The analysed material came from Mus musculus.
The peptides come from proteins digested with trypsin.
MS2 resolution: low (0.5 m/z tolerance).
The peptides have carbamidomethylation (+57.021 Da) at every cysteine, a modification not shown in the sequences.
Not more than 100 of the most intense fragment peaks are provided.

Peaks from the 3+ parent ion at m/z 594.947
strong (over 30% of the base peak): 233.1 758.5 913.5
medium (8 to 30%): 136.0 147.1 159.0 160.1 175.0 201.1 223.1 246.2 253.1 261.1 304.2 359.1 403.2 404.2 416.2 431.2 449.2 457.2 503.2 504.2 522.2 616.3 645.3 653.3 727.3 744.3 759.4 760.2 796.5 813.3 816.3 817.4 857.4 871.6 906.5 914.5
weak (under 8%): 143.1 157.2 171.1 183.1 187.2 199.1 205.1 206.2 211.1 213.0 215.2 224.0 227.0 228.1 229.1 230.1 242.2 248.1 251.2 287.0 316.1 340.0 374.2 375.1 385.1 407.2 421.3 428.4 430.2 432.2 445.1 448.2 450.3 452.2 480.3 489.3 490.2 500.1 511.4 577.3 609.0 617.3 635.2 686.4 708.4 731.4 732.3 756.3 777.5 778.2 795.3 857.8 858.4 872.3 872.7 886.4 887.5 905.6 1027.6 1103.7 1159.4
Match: MTMNMM[Oxidation]GLLQLSGPDK (70%) / MTMNM[Oxidation]MGLLQLSGPDK (20%) / MTM[Oxidation]NMMGLLQLSGPDK (10%)
From protein: Inter alpha-trypsin inhibitor, heavy chain 4 (Itih4, A6X935); Organism: Mus musculus
Matched peaks (best match): 147.1 = y1, 205.1 = a2, 233.1 = b2, 359.1 = y3, 416.2 = y4, 503.2 = y5, 504.2 = y5 13C, 616.3 = y6, 617.3 = y6 13C, 653.3 = y12^2, 727.3 = y7-NH3, 744.3 = y7, 756.3 = b6, 795.3 = b7-H2O, 813.3 = b7, 857.4 = y8, 1027.6 = y10